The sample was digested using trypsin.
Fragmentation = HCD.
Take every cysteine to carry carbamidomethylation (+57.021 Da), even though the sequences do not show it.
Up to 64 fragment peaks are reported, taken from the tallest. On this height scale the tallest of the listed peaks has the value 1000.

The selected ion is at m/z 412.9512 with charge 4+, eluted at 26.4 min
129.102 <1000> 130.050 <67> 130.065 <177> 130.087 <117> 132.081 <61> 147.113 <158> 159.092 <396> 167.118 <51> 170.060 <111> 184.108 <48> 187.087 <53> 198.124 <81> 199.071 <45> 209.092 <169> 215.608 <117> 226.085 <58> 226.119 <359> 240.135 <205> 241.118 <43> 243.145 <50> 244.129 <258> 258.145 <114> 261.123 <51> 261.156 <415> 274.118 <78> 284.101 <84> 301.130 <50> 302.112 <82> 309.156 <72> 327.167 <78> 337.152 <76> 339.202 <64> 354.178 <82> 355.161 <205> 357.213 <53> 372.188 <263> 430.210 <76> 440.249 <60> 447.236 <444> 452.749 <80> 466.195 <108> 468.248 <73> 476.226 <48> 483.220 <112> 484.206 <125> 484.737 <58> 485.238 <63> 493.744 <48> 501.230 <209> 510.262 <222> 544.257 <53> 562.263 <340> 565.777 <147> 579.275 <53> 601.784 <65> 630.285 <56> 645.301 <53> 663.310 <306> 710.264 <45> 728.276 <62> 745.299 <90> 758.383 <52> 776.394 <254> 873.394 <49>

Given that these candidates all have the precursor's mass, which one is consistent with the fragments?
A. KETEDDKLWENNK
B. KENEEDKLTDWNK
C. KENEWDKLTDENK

B, i.e. KENEEDKLTDWNK. For the b and y ions, the match counts are 3 for A, 15 for B and 5 for C.

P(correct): 0.99
Identified fragments: y1-H2O 129.102, y1-NH3 130.087, y1 147.113, W immonium 159.092, y3-NH3++ 215.608, b2-H2O 240.135, b2-NH3 241.118, y2-H2O 243.145, y2-NH3 244.129, b2 258.145, y2 261.156, int DW-CO 274.118, int WN 301.130, int DW 302.112, b3-H2O 354.178, b3-NH3 355.161, int DKL 357.213, b3 372.188, y3-NH3 430.210, y3 447.236, y7++ 452.749, b4-H2O 483.220, b4-NH3 484.206, b8-H2O++ 484.737, b8-H2O++ isotope 485.238, b8++ 493.744, b4 501.230, y8++ 510.262, y4 562.263, y9-H2O++ 565.777, b10++ 601.784, y5-H2O 645.301, y5 663.310, b6-NH3 728.276, b6 745.299, y6-H2O 758.383, y6 776.394, b7 873.394